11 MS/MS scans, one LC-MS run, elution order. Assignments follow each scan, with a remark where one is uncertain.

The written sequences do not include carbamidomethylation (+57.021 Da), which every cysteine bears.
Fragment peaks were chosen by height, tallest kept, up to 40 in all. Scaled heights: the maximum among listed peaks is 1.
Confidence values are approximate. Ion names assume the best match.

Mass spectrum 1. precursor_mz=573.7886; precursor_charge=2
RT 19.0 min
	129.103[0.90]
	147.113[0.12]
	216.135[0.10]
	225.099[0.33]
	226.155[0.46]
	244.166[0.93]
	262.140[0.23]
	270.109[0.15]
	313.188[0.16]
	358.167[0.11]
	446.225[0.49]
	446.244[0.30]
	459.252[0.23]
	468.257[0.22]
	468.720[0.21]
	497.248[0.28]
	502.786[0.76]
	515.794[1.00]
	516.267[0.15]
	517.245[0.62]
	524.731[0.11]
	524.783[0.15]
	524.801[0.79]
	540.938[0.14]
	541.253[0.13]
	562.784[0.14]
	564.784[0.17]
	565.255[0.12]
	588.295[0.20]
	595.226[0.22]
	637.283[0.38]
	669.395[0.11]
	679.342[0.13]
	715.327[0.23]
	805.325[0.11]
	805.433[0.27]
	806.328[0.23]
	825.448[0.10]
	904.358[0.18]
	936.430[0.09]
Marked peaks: 129.10 = y1-H2O, 147.11 = y1, 226.16 = y2-H2O, 244.17 = y2, 313.19 = y3-H3PO4, 468.26 = y9-H3PO4^2+, 468.72 = y8^2+, 517.25 = y9^2+, 524.80 = precursor-H3PO4^2+, 564.78 = precursor-H2O^2+, 805.43 = b8-H3PO4, 936.43 = y8
Possible peptides: {"LPGNRPTS[Phospho]PK": 0.98}
Molecular formula: C46H80N15O17P

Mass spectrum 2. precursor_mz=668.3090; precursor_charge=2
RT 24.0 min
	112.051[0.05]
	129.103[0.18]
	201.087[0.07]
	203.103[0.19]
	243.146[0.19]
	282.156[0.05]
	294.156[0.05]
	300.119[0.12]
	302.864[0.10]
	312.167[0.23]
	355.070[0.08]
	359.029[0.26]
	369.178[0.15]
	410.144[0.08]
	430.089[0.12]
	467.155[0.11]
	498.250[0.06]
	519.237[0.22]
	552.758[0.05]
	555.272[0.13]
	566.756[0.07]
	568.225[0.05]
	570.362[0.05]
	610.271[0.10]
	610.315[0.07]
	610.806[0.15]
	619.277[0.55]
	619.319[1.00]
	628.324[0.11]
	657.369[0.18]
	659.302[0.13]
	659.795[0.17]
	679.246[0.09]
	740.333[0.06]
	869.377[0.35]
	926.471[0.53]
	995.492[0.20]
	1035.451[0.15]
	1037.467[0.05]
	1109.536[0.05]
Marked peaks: 243.15 = b3, 610.27 = y6, 659.30 = precursor-H2O^2+, 659.80 = precursor-NH3^2+
Possible peptides: {"KGGPDDRGM[Oxidation]GSSR": 0.60}

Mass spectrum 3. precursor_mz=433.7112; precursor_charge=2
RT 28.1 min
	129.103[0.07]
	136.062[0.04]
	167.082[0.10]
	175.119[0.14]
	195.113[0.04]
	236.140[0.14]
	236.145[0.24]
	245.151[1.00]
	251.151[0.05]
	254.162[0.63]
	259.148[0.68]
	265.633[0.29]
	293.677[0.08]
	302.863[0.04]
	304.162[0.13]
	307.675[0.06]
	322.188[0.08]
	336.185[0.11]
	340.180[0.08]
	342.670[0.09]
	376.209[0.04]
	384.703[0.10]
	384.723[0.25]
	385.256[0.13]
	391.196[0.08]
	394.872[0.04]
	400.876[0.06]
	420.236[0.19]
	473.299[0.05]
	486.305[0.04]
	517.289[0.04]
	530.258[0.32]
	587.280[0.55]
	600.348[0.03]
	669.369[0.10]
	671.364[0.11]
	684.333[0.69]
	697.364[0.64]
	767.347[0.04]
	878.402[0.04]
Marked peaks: 175.12 = y1, 384.72 = precursor-H3PO4^2+, 385.26 = y3, 486.31 = y4, 600.35 = y5, 669.37 = y6-H3PO4, 767.35 = y6
Possible peptides: {"VS[Phospho]NTPLR": 0.90}
Molecular formula: C33H60N11O14P
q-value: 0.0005

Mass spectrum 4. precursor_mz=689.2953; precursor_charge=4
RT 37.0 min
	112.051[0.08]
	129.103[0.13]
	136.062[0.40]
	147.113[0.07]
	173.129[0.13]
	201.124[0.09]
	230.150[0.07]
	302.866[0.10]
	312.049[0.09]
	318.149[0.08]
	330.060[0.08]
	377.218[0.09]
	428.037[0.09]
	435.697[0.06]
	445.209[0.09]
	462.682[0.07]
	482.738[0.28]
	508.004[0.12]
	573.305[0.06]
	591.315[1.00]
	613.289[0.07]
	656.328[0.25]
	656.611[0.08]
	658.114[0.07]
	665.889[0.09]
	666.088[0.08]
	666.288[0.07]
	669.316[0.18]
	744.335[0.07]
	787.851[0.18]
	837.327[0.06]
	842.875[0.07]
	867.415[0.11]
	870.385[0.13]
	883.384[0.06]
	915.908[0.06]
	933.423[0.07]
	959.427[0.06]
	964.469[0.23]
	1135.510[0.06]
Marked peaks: 129.10 = y1-H2O, 147.11 = y1, 462.68 = b8^2+, 482.74 = y8^2+, 613.29 = y11^2+, 669.32 = y5, 744.34 = y13^2+, 787.85 = y14^2+, 837.33 = b7, 842.88 = y15-H2O^2+, 867.42 = y7, 915.91 = y16^2+, 959.43 = y17^2+, 964.47 = y8
Possible peptides: {"SRS[Phospho]PSQNSQQSFDSSSPPTPQCHK": 0.55, "SRSPS[Phospho]QNSQQSFDSSSPPTPQCHK": 0.20, "S[Phospho]RSPSQNSQQSFDSSSPPTPQCHK": 0.15}
The fragments leave the site open.

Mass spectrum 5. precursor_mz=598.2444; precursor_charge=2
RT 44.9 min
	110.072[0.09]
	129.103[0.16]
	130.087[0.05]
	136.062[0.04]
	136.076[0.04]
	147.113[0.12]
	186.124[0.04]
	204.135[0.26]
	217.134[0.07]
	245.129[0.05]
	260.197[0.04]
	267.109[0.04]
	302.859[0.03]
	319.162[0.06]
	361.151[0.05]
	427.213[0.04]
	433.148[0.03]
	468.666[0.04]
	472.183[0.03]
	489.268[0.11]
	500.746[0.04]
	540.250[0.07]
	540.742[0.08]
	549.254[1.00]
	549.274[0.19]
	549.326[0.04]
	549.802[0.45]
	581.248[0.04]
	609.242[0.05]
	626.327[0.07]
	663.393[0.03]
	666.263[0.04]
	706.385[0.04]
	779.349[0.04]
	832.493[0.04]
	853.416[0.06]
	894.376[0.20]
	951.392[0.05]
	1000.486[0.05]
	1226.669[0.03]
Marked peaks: 110.07 = immonium H, 129.10 = y1-H2O, 130.09 = y1-NH3, 136.08 = immonium Y, 147.11 = y1, 186.12 = y2-H2O, 204.14 = y2, 319.16 = y3, 472.18 = b4-H3PO4, 489.27 = y5, 549.25 = precursor-H3PO4^2+, 609.24 = b5-H3PO4, 626.33 = y6, 666.26 = b6-H3PO4, 779.35 = b7-H3PO4, 894.38 = b8-H3PO4, 951.39 = b9-H3PO4
Possible peptides: {"[Gln->pyro-Glu]-QYS[Phospho]QHGLDGK": 0.99}
Molecular formula: C48H71N14O20P

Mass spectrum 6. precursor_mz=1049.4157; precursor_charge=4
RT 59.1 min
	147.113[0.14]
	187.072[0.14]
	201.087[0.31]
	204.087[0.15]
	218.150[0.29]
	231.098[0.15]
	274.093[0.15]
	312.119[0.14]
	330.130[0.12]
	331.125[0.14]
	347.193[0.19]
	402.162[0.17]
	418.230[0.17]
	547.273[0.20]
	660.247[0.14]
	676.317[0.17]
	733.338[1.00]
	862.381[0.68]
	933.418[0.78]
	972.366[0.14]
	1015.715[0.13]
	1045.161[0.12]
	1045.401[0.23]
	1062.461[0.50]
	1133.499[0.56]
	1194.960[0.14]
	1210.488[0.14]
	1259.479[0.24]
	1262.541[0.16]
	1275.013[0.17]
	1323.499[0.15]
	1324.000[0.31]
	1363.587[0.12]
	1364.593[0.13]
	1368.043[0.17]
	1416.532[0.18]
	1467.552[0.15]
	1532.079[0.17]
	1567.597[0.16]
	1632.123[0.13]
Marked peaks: 147.11 = y1, 187.07 = int EG, 201.09 = int AE, 218.15 = y2, 231.10 = int ET, 312.12 = int AEE-H2O, 330.13 = int AEE, 331.13 = b3, 347.19 = y3, 402.16 = b4, 418.23 = y4, 547.27 = y5, 660.25 = b6, 676.32 = y6, 733.34 = y7, 862.38 = y8, 933.42 = y9, 1045.16 = precursor-NH3^4+, 1062.46 = y10, 1133.50 = y11, 1262.54 = y12, 1323.50 = b24^2+, 1324.00 = b24^2+ isotope, 1363.59 = y13, 1364.59 = y13 isotope, 1416.53 = b26^2+
Possible peptides: {"SDQAEEGGS[Phospho]EKEGSSEKEEGEQEEGETEAEAEGEEAEAK": 0.35, "SDQAEEGGSEKEGSS[Phospho]EKEEGEQEEGETEAEAEGEEAEAK": 0.25, "SDQAEEGGSEKEGS[Phospho]SEKEEGEQEEGETEAEAEGEEAEAK": 0.25}
The fragments leave the site open.

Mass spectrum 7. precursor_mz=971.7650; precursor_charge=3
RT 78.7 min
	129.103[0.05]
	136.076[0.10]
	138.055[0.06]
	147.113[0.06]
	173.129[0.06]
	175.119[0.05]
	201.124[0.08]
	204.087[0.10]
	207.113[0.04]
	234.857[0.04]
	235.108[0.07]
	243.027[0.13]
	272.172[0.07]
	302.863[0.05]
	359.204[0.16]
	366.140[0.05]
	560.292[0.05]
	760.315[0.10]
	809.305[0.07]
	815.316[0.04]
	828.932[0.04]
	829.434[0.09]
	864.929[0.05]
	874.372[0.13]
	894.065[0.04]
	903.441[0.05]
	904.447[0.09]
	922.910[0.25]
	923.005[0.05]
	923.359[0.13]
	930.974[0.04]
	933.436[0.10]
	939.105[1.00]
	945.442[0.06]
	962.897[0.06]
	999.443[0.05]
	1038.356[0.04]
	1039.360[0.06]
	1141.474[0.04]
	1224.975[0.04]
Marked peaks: 136.08 = immonium Y, 175.12 = y1, 207.11 = a2, 235.11 = b2, 359.20 = y6^2+, 560.29 = y10^2+, 939.11 = precursor-H3PO4^3+, 1141.47 = y19^2+
Possible peptides: {"AYLQGVAEDRDYMS[Phospho]DSEVSSTRPTR": 0.30, "AYLQGVAEDRDY[Phospho]MSDSEVSSTRPTR": 0.25}
The fragments leave the site open.

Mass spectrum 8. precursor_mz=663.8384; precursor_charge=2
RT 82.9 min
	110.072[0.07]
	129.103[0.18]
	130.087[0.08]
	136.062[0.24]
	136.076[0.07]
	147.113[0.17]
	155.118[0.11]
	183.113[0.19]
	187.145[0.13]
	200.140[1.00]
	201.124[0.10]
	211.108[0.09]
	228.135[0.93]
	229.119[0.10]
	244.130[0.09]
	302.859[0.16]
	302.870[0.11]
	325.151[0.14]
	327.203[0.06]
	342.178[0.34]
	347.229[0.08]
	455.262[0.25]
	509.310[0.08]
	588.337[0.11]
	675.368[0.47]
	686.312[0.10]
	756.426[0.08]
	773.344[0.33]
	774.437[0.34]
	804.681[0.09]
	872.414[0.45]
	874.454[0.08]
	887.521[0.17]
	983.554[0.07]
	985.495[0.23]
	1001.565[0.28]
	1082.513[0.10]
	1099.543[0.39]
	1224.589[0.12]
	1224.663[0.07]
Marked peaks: 129.10 = y1-H2O, 130.09 = y1-NH3, 147.11 = y1, 183.11 = int SI-H2O, 200.14 = a2, 201.12 = int SI, 211.11 = b2-NH3, 228.14 = b2, 325.15 = b3-NH3, 327.20 = int NLV, 342.18 = b3, 347.23 = y3, 455.26 = b4, 588.34 = y6-H3PO4, 675.37 = y7-H3PO4, 686.31 = y6, 773.34 = y7, 774.44 = y8-H3PO4, 872.41 = y8, 887.52 = y9-H3PO4, 985.50 = y9, 1001.57 = y10-H3PO4, 1082.51 = y10-NH3, 1099.54 = y10
Possible peptides: {"NLNLVSS[Phospho]TASIK": 0.70, "NLNLVSST[Phospho]ASIK": 0.25}
The fragments leave the site open.

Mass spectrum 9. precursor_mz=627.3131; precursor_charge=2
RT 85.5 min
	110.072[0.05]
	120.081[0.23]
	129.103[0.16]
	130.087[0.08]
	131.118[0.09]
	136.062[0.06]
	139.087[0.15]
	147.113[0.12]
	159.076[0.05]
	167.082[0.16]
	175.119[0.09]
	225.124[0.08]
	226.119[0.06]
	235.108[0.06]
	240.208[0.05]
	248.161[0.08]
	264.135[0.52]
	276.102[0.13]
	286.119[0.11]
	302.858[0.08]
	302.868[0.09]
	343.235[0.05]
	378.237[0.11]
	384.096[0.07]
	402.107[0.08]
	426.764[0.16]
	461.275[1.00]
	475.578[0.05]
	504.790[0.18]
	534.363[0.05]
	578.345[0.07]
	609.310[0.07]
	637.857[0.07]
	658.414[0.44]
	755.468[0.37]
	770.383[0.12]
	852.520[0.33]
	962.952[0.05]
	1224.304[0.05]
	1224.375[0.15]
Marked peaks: 120.08 = immonium F, 129.10 = y1-H2O, 130.09 = y1-NH3, 147.11 = y1, 235.11 = b2, 248.16 = y2, 343.24 = y3-H2O, 378.24 = y7^2+, 384.10 = b3-H2O, 402.11 = b3, 426.76 = y8^2+, 461.28 = y9-H3PO4^2+, 504.79 = y10-H3PO4^2+, 658.41 = y6, 755.47 = y7, 852.52 = y8
Possible peptides: {"FSS[Phospho]PPPLSITK": 0.99}
Molecular formula: C55H89N12O19P
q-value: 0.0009

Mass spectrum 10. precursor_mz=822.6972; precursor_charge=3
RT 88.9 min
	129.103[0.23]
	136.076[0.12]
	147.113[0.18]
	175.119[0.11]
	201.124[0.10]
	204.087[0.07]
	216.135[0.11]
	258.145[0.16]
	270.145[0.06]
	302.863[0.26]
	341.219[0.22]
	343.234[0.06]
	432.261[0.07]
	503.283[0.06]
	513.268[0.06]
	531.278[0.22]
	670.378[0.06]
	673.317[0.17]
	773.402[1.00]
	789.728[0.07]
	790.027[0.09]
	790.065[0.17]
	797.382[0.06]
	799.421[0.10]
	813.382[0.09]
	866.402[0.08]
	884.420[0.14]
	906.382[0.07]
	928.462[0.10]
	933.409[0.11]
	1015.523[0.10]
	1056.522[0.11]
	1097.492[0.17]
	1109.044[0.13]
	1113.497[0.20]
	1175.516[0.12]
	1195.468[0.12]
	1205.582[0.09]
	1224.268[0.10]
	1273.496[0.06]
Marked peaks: 129.10 = y1-H2O, 136.08 = immonium Y, 147.11 = y1, 432.26 = y3, 670.38 = b6, 797.38 = y6, 799.42 = b7, 866.40 = y7-H2O, 884.42 = y7, 928.46 = b8, 1056.52 = b9, 1097.49 = y10-H3PO4, 1195.47 = y10
Possible peptides: {"KVAELEEEQSQGS[Phospho]SSYSDWVK": 0.35, "KVAELEEEQSQGSS[Phospho]SYSDWVK": 0.25, "KVAELEEEQSQGSSS[Phospho]YSDWVK": 0.20}
The fragments leave the site open.

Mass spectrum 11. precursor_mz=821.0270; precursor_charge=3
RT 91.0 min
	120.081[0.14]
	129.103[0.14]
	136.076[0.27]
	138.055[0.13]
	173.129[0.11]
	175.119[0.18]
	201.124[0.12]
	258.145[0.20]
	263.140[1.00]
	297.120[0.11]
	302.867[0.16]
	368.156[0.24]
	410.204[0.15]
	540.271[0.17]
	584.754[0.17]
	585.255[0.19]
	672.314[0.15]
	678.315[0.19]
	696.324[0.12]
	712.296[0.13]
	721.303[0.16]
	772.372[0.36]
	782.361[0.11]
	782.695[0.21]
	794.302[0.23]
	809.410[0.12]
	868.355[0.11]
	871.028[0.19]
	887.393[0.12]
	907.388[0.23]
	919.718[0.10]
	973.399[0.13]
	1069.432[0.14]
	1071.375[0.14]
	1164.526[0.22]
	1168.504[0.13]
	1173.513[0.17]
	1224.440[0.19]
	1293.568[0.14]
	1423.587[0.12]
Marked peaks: 175.12 = y1, 258.15 = int GSL, 540.27 = y4, 584.75 = b11^2+, 585.26 = b11^2+ isotope, 672.31 = b14-H3PO4^2+, 696.32 = y6-H3PO4, 712.30 = b14-H2O^2+, 721.30 = b14^2+, 794.30 = y6, 809.41 = y7-H3PO4, 868.36 = b8, 907.39 = y7, 1069.43 = b10, 1164.53 = y10, 1168.50 = b11, 1293.57 = y11, 1423.59 = b14-H2O
Possible peptides: {"RS[Phospho]SAGSLESNVEGSIISS[Phospho]PHMR": 0.30, "RSS[Phospho]AGSLESNVEGSIISS[Phospho]PHMR": 0.25, "RSSAGS[Phospho]LESNVEGSIISS[Phospho]PHMR": 0.25}
The fragments leave the site open.

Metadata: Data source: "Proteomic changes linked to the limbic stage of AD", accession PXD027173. Sample species: Homo sapiens. Experimental condition: material: brain tissue, entorhinal cortex; clinical group: Alzheimer's disease (Braak stage III-IV); extract: Fe(III)-IMAC phosphopeptide enrichment. Protease: trypsin. How were the spectra acquired? On Q Exactive HF, using HCD.